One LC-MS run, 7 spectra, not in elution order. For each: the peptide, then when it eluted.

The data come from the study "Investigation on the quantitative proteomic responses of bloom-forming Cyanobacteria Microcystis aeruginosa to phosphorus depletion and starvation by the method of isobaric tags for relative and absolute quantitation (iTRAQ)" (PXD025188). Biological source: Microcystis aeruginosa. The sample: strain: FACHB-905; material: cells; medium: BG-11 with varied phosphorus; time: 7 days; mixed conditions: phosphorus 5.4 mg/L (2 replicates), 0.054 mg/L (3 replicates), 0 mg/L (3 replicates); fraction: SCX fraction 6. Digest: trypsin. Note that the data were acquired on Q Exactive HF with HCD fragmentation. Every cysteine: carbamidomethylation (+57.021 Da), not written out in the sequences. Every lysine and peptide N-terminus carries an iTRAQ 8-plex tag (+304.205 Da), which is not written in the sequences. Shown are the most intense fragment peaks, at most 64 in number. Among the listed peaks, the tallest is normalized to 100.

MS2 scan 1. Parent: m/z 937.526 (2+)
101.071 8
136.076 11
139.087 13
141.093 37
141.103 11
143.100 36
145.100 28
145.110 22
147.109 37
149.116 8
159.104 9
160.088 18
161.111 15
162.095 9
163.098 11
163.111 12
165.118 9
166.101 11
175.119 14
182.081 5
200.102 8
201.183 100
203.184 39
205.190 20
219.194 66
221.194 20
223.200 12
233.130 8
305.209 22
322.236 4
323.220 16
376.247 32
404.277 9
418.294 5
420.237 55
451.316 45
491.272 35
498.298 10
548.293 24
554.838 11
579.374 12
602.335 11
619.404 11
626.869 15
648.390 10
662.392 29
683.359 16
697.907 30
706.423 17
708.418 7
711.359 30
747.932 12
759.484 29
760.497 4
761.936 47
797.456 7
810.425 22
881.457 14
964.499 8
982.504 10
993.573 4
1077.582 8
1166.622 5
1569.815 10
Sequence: N(deam)QYVATLAEGAK, probability 99%
Peak annotations:
101.071 8 imm Q
136.076 11 imm Y
139.087 13 none
141.093 37 none
141.103 11 none
143.100 36 none
145.100 28 none
145.110 22 none
147.109 37 none
149.116 8 none
159.104 9 none
160.088 18 none
161.111 15 none
162.095 9 none
163.098 11 none
163.111 12 none
165.118 9 none
166.101 11 none
175.119 14 none
182.081 5 none
200.102 8 none
201.183 100 none
203.184 39 none
205.190 20 none
219.194 66 none
221.194 20 none
223.200 12 none
233.130 8 none
305.209 22 intact tag
322.236 4 none
323.220 16 none
376.247 32 none
404.277 9 none
418.294 5 none
420.237 55 b1
451.316 45 y1
491.272 35 none
498.298 10 none
548.293 24 b2
554.838 11 none
579.374 12 y3
602.335 11 none
619.404 11 none
626.869 15 none
648.390 10 none
662.392 29 none
683.359 16 a3
697.907 30 none
706.423 17 none
708.418 7 y4
711.359 30 b3
747.932 12 none
759.484 29 none
760.497 4 none
761.936 47 none
797.456 7 none
810.425 22 b4
881.457 14 b5
964.499 8 b6-H2O
982.504 10 b6
993.573 4 y7
1077.582 8 b7-H2O
1166.622 5 b8
1569.815 10 none
Recorded at 28.0 min

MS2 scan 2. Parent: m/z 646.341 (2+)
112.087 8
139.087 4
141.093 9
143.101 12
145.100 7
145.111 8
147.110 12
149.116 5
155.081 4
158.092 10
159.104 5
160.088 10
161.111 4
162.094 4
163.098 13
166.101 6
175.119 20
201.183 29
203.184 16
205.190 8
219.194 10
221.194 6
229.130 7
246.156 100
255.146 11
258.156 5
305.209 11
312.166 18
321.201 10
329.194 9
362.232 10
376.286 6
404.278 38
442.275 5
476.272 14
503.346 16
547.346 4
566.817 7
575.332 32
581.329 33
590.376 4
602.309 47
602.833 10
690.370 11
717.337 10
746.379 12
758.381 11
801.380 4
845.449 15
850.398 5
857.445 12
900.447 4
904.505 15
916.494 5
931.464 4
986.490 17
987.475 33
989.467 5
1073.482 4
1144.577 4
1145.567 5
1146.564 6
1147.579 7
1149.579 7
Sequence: GNVN(deam)CIGPR, probability 99%
Peak annotations:
112.087 8 imm R-NH3
139.087 4 none
141.093 9 none
143.101 12 none
145.100 7 none
145.111 8 none
147.110 12 none
149.116 5 none
155.081 4 none
158.092 10 y1-NH3
159.104 5 none
160.088 10 none
161.111 4 none
162.094 4 none
163.098 13 none
166.101 6 none
175.119 20 y1
201.183 29 none
203.184 16 none
205.190 8 none
219.194 10 none
221.194 6 none
229.130 7 none
246.156 100 none
255.146 11 y2-NH3
258.156 5 none
305.209 11 none
312.166 18 y3-NH3
321.201 10 none
329.194 9 y3
362.232 10 b1
376.286 6 none
404.278 38 none
442.275 5 y4
476.272 14 b2
503.346 16 none
547.346 4 a3
566.817 7 none
575.332 32 none
581.329 33 none
590.376 4 none
602.309 47 y5
602.833 10 none
690.370 11 b4
717.337 10 y6
746.379 12 none
758.381 11 none
801.380 4 none
845.449 15 none
850.398 5 b5
857.445 12 none
900.447 4 none
904.505 15 none
916.494 5 none
931.464 4 none
986.490 17 none
987.475 33 none
989.467 5 none
1073.482 4 none
1144.577 4 none
1145.567 5 none
1146.564 6 none
1147.579 7 none
1149.579 7 none
Recorded at 16.1 min

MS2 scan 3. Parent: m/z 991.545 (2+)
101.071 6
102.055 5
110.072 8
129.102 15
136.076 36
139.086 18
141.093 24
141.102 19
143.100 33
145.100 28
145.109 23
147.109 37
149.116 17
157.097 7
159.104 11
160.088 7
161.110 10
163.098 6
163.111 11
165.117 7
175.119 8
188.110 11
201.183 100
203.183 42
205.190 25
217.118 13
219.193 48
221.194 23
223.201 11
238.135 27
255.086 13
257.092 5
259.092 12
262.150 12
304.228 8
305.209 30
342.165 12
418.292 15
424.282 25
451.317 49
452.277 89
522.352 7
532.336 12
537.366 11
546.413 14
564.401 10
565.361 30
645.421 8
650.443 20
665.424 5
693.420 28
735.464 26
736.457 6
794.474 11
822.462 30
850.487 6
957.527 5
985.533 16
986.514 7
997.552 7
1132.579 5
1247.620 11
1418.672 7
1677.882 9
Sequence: IFQEYIDGFNK, probability 99%
Peak annotations:
101.071 6 imm Q
102.055 5 imm E
110.072 8 none
129.102 15 none
136.076 36 imm Y
139.086 18 none
141.093 24 none
141.102 19 none
143.100 33 none
145.100 28 none
145.109 23 none
147.109 37 none
149.116 17 none
157.097 7 none
159.104 11 none
160.088 7 none
161.110 10 none
163.098 6 none
163.111 11 none
165.117 7 none
175.119 8 none
188.110 11 none
201.183 100 none
203.183 42 none
205.190 25 none
217.118 13 none
219.193 48 none
221.194 23 none
223.201 11 none
238.135 27 none
255.086 13 none
257.092 5 none
259.092 12 none
262.150 12 none
304.228 8 none
305.209 30 intact tag
342.165 12 none
418.292 15 b1
424.282 25 none
451.317 49 y1
452.277 89 none
522.352 7 none
532.336 12 none
537.366 11 a2
546.413 14 none
564.401 10 none
565.361 30 b2
645.421 8 none
650.443 20 none
665.424 5 a3
693.420 28 b3
735.464 26 none
736.457 6 none
794.474 11 none
822.462 30 b4
850.487 6 none
957.527 5 a5
985.533 16 b5
986.514 7 none
997.552 7 y6
1132.579 5 none
1247.620 11 none
1418.672 7 none
1677.882 9 none
Recorded at 42.9 min

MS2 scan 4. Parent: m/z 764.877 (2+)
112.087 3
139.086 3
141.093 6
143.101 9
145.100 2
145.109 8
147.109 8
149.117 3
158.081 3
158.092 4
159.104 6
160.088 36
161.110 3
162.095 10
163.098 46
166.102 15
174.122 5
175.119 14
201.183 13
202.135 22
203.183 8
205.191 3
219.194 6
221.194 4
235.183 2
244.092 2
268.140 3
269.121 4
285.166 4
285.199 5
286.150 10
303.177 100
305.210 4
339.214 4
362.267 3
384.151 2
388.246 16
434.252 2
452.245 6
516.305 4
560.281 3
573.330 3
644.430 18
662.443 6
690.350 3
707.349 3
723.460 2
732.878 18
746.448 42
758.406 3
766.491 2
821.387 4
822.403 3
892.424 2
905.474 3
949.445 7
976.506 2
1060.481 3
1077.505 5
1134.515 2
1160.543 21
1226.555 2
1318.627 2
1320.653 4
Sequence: M(ox)QGANFAADQR, probability 99%
Peak annotations:
112.087 3 imm R-NH3
139.086 3 none
141.093 6 none
143.101 9 none
145.100 2 none
145.109 8 none
147.109 8 none
149.117 3 none
158.081 3 none
158.092 4 y1-NH3
159.104 6 none
160.088 36 none
161.110 3 none
162.095 10 none
163.098 46 none
166.102 15 none
174.122 5 none
175.119 14 y1
201.183 13 none
202.135 22 none
203.183 8 none
205.191 3 none
219.194 6 none
221.194 4 none
235.183 2 none
244.092 2 none
268.140 3 none
269.121 4 none
285.166 4 y2-H2O
285.199 5 none
286.150 10 y2-NH3
303.177 100 y2
305.210 4 intact tag
339.214 4 none
362.267 3 none
384.151 2 none
388.246 16 none
434.252 2 none
452.245 6 b1
516.305 4 b2-CH4SO
560.281 3 y5
573.330 3 b3-CH4SO
644.430 18 none
662.443 6 none
690.350 3 b4-H2O
707.349 3 y6
723.460 2 none
732.878 18 prec-CH4SO++
746.448 42 none
758.406 3 b5-CH4SO
766.491 2 none
821.387 4 y7
822.403 3 b5
892.424 2 y8
905.474 3 b6-CH4SO
949.445 7 y9
976.506 2 b7-CH4SO
1060.481 3 y10-NH3
1077.505 5 y10
1134.515 2 none
1160.543 21 none
1226.555 2 b9
1318.627 2 none
1320.653 4 none
Recorded at 15.7 min

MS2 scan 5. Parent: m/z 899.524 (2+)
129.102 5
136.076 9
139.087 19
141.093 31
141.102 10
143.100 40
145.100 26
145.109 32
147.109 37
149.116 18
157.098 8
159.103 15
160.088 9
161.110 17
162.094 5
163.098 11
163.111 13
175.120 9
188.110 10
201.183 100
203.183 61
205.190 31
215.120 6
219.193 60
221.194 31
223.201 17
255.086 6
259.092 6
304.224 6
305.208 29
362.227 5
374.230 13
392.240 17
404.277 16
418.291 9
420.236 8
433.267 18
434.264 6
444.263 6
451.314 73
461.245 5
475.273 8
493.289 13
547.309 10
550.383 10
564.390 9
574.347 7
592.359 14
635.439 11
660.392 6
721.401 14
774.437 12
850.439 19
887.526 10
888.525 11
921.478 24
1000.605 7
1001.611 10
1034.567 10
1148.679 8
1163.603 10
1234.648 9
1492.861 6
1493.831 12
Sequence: STVEEAIEALK, probability 99%
Peak annotations:
129.102 5 none
136.076 9 none
139.087 19 none
141.093 31 none
141.102 10 none
143.100 40 none
145.100 26 none
145.109 32 none
147.109 37 none
149.116 18 none
157.098 8 none
159.103 15 none
160.088 9 none
161.110 17 none
162.094 5 none
163.098 11 none
163.111 13 none
175.120 9 none
188.110 10 none
201.183 100 none
203.183 61 none
205.190 31 none
215.120 6 none
219.193 60 none
221.194 31 none
223.201 17 none
255.086 6 none
259.092 6 none
304.224 6 none
305.208 29 intact tag
362.227 5 none
374.230 13 none
392.240 17 b1
404.277 16 none
418.291 9 none
420.236 8 none
433.267 18 none
434.264 6 none
444.263 6 none
451.314 73 y1
461.245 5 none
475.273 8 b2-H2O
493.289 13 b2
547.309 10 none
550.383 10 none
564.390 9 y2
574.347 7 b3-H2O
592.359 14 b3
635.439 11 y3
660.392 6 none
721.401 14 b4
774.437 12 none
850.439 19 b5
887.526 10 none
888.525 11 none
921.478 24 b6
1000.605 7 none
1001.611 10 none
1034.567 10 b7
1148.679 8 none
1163.603 10 b8
1234.648 9 b9
1492.861 6 none
1493.831 12 none
Recorded at 39.6 min

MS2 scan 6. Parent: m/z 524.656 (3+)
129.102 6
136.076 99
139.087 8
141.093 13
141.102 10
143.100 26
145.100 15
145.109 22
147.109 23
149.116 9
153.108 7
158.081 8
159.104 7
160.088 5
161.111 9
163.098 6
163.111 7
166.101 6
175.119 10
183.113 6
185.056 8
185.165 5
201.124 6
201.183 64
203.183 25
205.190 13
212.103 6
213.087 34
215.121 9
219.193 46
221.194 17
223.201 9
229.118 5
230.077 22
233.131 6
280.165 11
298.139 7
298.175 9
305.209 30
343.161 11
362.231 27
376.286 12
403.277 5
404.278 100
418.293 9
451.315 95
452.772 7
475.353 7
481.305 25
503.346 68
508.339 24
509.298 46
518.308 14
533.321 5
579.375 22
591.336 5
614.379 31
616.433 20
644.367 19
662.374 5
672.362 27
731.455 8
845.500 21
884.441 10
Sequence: VVLN(deam)NLYK, probability 90%; or VVLNN(deam)LYK, probability 10%
Peak annotations for the leading candidate:
129.102 6 none
136.076 99 imm Y
139.087 8 none
141.093 13 none
141.102 10 none
143.100 26 none
145.100 15 none
145.109 22 none
147.109 23 none
149.116 9 none
153.108 7 none
158.081 8 none
159.104 7 none
160.088 5 none
161.111 9 none
163.098 6 none
163.111 7 none
166.101 6 none
175.119 10 none
183.113 6 none
185.056 8 none
185.165 5 none
201.124 6 none
201.183 64 none
203.183 25 none
205.190 13 none
212.103 6 none
213.087 34 none
215.121 9 none
219.193 46 none
221.194 17 none
223.201 9 none
229.118 5 none
230.077 22 none
233.131 6 none
280.165 11 none
298.139 7 none
298.175 9 none
305.209 30 intact tag
343.161 11 int LN(deam)N
362.231 27 none
376.286 12 a1
403.277 5 none
404.278 100 b1
418.293 9 none
451.315 95 y1
452.772 7 none
475.353 7 a2
481.305 25 none
503.346 68 b2
508.339 24 none
509.298 46 none
518.308 14 none
533.321 5 none
579.375 22 none
591.336 5 none
614.379 31 y2
616.433 20 b3
644.367 19 none
662.374 5 none
672.362 27 none
731.455 8 b4
845.500 21 b5
884.441 10 none
Recorded at 26.3 min

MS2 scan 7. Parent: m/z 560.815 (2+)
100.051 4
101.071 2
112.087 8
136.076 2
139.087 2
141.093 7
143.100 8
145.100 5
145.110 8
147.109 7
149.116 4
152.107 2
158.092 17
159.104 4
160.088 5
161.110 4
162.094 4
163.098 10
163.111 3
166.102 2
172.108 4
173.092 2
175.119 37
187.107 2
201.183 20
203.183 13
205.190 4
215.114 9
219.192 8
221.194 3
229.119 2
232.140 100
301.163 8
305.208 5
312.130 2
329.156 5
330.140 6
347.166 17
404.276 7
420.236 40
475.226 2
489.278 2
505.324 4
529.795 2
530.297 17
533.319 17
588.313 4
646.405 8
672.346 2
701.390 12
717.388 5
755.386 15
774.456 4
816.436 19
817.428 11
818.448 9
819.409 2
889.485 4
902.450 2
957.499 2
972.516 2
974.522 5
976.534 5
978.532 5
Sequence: DLLQN(deam)GR, probability 99%
Peak annotations:
100.051 4 none
101.071 2 imm Q
112.087 8 imm R-NH3
136.076 2 none
139.087 2 none
141.093 7 none
143.100 8 none
145.100 5 none
145.110 8 none
147.109 7 none
149.116 4 none
152.107 2 none
158.092 17 y1-NH3
159.104 4 none
160.088 5 none
161.110 4 none
162.094 4 none
163.098 10 none
163.111 3 none
166.102 2 none
172.108 4 none
173.092 2 none
175.119 37 y1
187.107 2 none
201.183 20 none
203.183 13 none
205.190 4 none
215.114 9 y2-NH3
219.192 8 none
221.194 3 none
229.119 2 none
232.140 100 y2
301.163 8 none
305.208 5 none
312.130 2 none
329.156 5 y3-H2O
330.140 6 y3-NH3
347.166 17 y3
404.276 7 none
420.236 40 b1
475.226 2 y4
489.278 2 none
505.324 4 a2
529.795 2 none
530.297 17 none
533.319 17 b2
588.313 4 y5
646.405 8 b3
672.346 2 none
701.390 12 y6
717.388 5 none
755.386 15 none
774.456 4 b4
816.436 19 none
817.428 11 none
818.448 9 none
819.409 2 none
889.485 4 b5
902.450 2 none
957.499 2 none
972.516 2 none
974.522 5 none
976.534 5 none
978.532 5 none
Recorded at 19.3 min